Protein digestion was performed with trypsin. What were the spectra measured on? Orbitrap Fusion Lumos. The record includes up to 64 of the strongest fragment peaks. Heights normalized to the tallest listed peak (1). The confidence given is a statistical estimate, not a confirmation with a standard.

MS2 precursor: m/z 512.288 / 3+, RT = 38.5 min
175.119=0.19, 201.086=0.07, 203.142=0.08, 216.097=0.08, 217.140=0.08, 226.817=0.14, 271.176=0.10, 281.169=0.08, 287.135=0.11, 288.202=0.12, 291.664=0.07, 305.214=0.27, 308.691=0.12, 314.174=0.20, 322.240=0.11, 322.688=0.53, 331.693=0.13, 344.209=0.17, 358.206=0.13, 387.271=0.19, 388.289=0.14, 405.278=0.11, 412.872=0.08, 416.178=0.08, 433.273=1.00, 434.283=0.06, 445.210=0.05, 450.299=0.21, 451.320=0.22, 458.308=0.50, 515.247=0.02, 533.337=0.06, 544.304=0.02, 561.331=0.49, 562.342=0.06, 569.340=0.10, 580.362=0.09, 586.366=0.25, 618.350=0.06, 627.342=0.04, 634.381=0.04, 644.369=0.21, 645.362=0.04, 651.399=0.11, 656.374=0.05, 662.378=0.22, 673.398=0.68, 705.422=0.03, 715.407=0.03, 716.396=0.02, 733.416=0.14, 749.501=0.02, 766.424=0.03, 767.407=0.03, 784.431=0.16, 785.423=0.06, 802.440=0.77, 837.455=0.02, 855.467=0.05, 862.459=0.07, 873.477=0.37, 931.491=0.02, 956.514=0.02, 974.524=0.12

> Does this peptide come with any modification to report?
Yes. On the peptide: a TMTpro tag on the N-terminus.

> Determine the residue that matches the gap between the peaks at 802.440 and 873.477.
gap=71.037; residue=alanine (A); residue mass=71.037

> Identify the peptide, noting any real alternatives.
- [TMTpro]-QQTAESQAVIR, 99%

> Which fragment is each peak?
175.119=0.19 [y1], 201.086=0.07 [int. AE], 203.142=0.08 [?], 216.097=0.08 [int. SQ], 217.140=0.08 [?], 226.817=0.14 [?], 271.176=0.10 [y2-NH3], 281.169=0.08 [?], 287.135=0.11 [int. SQA], 288.202=0.12 [y2], 291.664=0.07 [?], 305.214=0.27 [cleaved tag], 308.691=0.12 [?], 314.174=0.20 [?], 322.240=0.11 [?], 322.688=0.53 [?], 331.693=0.13 [?], 344.209=0.17 [?], 358.206=0.13 [?], 387.271=0.19 [y3], 388.289=0.14 [?], 405.278=0.11 [a1], 412.872=0.08 [?], 416.178=0.08 [int. AESQ], 433.273=1.00 [b1], 434.283=0.06 [?], 445.210=0.05 [?], 450.299=0.21 [?], 451.320=0.22 [?], 458.308=0.50 [y4], 515.247=0.02 [?], 533.337=0.06 [a2], 544.304=0.02 [b2-NH3], 561.331=0.49 [b2], 562.342=0.06 [?], 569.340=0.10 [y5-NH3], 580.362=0.09 [?], 586.366=0.25 [y5], 618.350=0.06 [?], 627.342=0.04 [?], 634.381=0.04 [a3], 644.369=0.21 [b3-H2O], 645.362=0.04 [?], 651.399=0.11 [?], 656.374=0.05 [y6-NH3], 662.378=0.22 [b3], 673.398=0.68 [y6], 705.422=0.03 [a4], 715.407=0.03 [b4-H2O], 716.396=0.02 [?], 733.416=0.14 [b4], 749.501=0.02 [?], 766.424=0.03 [?], 767.407=0.03 [?], 784.431=0.16 [y7-H2O], 785.423=0.06 [?], 802.440=0.77 [y7], 837.455=0.02 [?], 855.467=0.05 [y8-H2O], 862.459=0.07 [b5], 873.477=0.37 [y8], 931.491=0.02 [?], 956.514=0.02 [y9-H2O], 974.524=0.12 [y9]

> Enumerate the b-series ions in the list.
b1, b2, b3, b4 and b5.

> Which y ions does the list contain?
y1, y2, y3, y4, y5, y6, y7, y8 and y9.